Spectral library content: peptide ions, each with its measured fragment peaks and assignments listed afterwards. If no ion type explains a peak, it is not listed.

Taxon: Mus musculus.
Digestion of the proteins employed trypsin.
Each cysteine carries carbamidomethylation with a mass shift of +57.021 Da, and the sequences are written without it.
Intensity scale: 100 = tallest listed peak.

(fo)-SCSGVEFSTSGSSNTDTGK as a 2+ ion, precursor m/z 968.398
129.102;7% = y1-H2O
147.113;4% = y1
186.123;2% = y2-H2O
204.134;14% = y2
229.117;4% = int VE
244.127;3% = int SGV
248.069;4% = a2
258.053;10% = b2-H2O
276.065;15% = b2
286.139;3% = int GVE
305.182;16% = y3
345.087;17% = b3-H2O
346.138;2% = int GSSN
363.097;7% = b3
373.172;5% = int SGVE
402.107;100% = b4-H2O
420.117;61% = b4
420.211;8% = y4
491.190;9% = a5
501.174;4% = b5-H2O
519.185;46% = b5
521.261;9% = y5
620.231;3% = a6
630.221;11% = b6-H2O
635.300;11% = y6
648.228;19% = b6
722.331;16% = y7
795.293;5% = b7
809.366;11% = y8
848.373;3% = y9-H2O
866.387;26% = y9
935.405;5% = y10-H2O
953.416;24% = y10
1036.451;5% = y11-H2O
1054.464;22% = y11
1123.491;5% = y12-H2O
1141.494;41% = y12
1270.561;5% = y13-H2O
1288.562;28% = y13
1399.612;8% = y14-H2O
1400.596;6% = y14-NH3
1417.601;23% = y14
1573.715;3% = y16
Assignment confidence: 85%

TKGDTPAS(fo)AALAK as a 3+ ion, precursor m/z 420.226
129.102;80% = y1-H2O
130.086;23% = y1-NH3
141.102;13% = int PA-CO
147.113;38% = y1
157.134;7% = int AL-CO
169.097;9% = int PA
173.056;12% = int GD
185.128;17% = int AL
200.139;12% = y2-H2O
218.150;73% = y2
230.150;14% = b2
240.098;27% = int AS(fo)A-H2O
256.165;9% = int AAL
258.109;29% = int AS(fo)A
291.647;22% = b6-H2O++
300.653;32% = b6++
329.146;23% = int AS(fo)AA
331.234;34% = y3
355.162;7% = int PAS(fo)A
371.193;17% = int S(fo)AAL
378.716;36% = y8++
384.185;18% = b4-H2O
402.199;20% = b4
402.271;34% = y4
426.199;7% = int PAS(fo)AA
473.306;20% = y5
475.250;6% = a5
485.235;58% = b5-H2O
503.246;100% = b5
570.325;31% = y6-H2O
588.335;94% = y6
659.372;66% = y7
756.423;9% = y8
Assignment confidence: 90%